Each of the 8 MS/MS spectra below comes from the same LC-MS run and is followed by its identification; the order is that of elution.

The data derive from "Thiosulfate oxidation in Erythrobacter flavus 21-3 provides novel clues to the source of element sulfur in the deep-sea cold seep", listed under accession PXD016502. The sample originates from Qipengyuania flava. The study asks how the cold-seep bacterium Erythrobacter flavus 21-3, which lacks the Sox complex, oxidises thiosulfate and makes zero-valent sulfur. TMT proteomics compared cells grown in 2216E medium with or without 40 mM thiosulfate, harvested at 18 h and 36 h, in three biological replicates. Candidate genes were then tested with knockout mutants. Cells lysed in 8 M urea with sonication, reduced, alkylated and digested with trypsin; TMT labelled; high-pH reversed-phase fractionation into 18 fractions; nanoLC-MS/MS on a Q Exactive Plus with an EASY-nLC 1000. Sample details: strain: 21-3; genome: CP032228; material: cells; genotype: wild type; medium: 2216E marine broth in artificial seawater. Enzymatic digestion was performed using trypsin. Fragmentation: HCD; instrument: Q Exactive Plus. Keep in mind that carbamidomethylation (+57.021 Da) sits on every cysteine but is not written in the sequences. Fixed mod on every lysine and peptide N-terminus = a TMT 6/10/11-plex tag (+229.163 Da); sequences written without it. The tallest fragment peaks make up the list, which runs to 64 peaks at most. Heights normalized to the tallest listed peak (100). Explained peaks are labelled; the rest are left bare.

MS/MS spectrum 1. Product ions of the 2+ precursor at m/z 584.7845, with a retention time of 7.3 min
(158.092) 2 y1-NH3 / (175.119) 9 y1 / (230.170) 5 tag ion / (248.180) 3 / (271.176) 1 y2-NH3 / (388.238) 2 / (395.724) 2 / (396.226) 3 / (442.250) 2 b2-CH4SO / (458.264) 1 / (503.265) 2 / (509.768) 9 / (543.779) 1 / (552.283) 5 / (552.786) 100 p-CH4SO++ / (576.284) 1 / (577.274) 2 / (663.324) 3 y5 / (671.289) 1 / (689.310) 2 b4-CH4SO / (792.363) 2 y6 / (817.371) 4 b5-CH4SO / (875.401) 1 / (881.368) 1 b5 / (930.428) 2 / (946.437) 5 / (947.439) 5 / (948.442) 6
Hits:
1) M[+15.9949]ESCQIR | 0.90
Monoisotopic mass: 1167.5579 Da

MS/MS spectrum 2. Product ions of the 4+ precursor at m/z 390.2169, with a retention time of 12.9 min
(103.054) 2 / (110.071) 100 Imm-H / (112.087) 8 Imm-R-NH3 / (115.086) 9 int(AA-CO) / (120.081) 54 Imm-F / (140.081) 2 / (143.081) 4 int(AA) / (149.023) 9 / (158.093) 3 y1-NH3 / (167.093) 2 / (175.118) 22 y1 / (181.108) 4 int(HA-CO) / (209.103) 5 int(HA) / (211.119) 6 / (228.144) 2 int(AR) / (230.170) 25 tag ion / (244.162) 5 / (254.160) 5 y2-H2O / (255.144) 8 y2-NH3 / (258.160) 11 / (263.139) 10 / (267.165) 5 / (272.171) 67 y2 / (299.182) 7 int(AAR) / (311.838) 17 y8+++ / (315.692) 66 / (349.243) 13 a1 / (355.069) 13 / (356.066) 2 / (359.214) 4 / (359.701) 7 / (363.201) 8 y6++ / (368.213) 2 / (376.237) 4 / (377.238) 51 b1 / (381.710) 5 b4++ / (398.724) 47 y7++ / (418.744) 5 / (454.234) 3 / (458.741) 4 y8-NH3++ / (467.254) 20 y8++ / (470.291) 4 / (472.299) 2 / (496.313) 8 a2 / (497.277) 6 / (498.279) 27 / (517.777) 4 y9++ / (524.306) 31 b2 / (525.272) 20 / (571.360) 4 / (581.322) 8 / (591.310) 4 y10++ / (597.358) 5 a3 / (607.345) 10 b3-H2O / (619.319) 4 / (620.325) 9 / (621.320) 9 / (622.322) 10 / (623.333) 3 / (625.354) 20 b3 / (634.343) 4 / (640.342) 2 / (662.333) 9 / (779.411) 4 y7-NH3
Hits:
1) FFTHAARPEPR | 0.99
Monoisotopic mass: 1556.8415 Da

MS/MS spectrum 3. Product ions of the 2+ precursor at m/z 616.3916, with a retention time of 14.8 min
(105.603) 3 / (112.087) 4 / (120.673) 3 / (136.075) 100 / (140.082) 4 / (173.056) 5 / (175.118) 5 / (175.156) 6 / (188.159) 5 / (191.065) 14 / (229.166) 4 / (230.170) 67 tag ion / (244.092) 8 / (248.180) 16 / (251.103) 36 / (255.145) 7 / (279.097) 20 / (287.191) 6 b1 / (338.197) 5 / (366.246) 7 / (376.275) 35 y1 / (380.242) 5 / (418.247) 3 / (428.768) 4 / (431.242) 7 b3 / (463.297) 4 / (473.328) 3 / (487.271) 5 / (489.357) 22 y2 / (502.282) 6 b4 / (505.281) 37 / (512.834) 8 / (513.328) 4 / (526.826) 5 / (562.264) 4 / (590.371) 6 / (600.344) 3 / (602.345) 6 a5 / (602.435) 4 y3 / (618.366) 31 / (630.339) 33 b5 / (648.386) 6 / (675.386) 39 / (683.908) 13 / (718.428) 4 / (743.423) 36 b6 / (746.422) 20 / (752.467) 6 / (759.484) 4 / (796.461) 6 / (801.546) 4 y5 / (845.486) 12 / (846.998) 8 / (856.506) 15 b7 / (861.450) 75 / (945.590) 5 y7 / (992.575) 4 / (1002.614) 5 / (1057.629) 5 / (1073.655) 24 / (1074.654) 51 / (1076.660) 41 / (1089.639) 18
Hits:
1) GGSAQLIK | 0.99
Monoisotopic mass: 1230.7702 Da

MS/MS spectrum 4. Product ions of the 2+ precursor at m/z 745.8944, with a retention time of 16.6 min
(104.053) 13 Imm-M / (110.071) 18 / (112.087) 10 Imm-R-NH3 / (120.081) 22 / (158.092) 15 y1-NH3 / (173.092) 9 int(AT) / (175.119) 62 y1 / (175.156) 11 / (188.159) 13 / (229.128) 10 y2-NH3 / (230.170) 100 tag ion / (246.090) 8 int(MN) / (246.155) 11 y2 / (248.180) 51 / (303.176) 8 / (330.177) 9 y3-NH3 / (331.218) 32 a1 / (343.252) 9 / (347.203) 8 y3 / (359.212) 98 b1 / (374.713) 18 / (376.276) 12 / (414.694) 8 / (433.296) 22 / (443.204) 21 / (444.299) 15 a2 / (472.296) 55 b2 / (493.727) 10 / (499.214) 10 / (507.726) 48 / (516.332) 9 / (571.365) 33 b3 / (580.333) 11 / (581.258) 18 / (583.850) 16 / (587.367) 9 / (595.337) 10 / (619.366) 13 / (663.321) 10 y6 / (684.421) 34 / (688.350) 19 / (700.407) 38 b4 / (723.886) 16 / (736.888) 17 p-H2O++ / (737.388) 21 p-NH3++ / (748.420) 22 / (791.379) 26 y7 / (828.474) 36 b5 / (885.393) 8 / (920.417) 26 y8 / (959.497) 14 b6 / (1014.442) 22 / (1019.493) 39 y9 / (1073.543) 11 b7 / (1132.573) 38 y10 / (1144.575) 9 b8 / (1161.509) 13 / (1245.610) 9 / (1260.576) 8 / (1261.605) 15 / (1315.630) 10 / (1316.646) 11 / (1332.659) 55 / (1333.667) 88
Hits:
1) EIVEQMNATAR | 0.99
Monoisotopic mass: 1489.7762 Da

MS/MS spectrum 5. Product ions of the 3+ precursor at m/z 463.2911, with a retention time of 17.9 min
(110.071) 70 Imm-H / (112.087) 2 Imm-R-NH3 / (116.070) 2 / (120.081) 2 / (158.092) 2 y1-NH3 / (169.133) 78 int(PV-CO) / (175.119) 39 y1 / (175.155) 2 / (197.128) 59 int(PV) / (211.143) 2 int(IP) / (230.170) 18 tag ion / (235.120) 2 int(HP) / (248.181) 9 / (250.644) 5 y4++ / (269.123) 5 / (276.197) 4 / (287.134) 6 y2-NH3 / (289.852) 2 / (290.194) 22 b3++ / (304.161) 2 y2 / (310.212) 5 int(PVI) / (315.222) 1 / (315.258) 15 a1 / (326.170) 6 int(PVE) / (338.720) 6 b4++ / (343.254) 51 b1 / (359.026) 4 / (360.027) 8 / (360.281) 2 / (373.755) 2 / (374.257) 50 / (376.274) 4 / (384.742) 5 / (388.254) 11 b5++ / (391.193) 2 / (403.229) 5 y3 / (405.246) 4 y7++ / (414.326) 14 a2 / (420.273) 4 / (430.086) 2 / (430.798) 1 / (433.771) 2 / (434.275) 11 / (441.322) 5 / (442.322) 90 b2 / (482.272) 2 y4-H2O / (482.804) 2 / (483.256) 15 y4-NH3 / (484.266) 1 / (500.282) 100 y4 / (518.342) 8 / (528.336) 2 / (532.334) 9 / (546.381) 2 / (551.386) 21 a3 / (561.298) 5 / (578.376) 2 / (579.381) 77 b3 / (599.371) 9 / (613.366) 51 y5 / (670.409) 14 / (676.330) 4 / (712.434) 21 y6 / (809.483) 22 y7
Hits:
1) LVHPVIPVER | 0.99
Monoisotopic mass: 1386.8550 Da

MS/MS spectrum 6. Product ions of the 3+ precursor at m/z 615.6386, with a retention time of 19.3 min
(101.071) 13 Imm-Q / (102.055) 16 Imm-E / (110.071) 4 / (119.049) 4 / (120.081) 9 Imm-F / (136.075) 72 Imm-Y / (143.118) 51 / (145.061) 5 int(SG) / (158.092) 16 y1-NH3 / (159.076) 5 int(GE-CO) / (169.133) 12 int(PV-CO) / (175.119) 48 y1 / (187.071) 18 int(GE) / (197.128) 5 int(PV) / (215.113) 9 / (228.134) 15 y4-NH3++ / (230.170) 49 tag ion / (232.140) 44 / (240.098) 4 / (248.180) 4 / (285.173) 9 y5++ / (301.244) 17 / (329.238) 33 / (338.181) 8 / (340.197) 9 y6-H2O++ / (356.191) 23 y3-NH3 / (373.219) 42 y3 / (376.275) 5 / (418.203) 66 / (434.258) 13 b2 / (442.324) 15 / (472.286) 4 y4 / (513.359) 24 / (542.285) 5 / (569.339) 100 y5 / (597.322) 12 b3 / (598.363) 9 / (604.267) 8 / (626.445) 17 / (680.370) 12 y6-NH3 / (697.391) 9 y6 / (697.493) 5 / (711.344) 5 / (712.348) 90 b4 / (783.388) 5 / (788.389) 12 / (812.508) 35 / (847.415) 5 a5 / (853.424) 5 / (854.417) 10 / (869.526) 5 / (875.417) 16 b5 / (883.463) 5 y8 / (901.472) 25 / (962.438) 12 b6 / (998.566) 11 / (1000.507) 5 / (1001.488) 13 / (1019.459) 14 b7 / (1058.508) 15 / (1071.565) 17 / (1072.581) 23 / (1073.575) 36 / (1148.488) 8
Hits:
1) GFYDYSGEQPVPTR | 0.99
Monoisotopic mass: 1843.8944 Da

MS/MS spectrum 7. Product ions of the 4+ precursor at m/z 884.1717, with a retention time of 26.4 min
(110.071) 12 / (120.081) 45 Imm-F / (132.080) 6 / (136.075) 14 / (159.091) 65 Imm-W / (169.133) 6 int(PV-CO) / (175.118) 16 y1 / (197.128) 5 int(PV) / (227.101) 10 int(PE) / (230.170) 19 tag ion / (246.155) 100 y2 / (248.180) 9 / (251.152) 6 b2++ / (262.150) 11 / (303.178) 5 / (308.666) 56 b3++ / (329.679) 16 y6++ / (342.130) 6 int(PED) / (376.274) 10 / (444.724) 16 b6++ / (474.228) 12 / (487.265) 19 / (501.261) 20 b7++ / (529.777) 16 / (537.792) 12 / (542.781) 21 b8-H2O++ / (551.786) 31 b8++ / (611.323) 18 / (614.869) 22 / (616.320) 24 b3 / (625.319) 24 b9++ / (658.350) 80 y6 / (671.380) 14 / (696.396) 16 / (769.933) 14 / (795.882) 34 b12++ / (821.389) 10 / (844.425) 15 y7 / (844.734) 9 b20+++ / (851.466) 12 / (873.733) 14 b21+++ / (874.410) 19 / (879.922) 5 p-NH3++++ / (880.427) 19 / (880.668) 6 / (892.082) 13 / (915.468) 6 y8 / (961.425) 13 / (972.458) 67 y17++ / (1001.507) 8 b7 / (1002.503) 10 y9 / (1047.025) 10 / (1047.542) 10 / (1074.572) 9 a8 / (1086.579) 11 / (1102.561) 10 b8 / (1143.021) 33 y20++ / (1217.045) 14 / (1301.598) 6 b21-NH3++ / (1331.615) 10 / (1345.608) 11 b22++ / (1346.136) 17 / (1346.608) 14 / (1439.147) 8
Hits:
1) RDDQSGLTFPEDWRPACEAASAWPVTDAR | 0.90
Monoisotopic mass: 3532.6633 Da

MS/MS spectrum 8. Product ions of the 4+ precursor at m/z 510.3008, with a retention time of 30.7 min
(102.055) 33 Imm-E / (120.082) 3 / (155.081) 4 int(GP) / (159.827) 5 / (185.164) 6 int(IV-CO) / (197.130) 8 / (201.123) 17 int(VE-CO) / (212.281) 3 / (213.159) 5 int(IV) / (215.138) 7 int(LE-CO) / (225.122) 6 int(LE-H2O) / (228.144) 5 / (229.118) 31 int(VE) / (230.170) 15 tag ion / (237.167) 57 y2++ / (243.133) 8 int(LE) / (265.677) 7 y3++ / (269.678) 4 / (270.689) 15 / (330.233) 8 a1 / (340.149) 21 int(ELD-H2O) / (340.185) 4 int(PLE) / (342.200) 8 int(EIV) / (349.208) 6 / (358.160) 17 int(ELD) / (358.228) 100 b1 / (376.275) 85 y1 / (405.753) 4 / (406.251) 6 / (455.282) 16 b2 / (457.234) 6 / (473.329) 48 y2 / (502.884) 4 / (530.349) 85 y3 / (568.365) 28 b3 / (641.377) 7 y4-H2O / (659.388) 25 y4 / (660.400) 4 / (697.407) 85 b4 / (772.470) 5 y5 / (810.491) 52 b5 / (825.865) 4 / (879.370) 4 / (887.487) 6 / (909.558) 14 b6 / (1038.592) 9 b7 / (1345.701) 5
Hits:
1) QPLEIVELDLEGPK | 0.99
Monoisotopic mass: 2037.1764 Da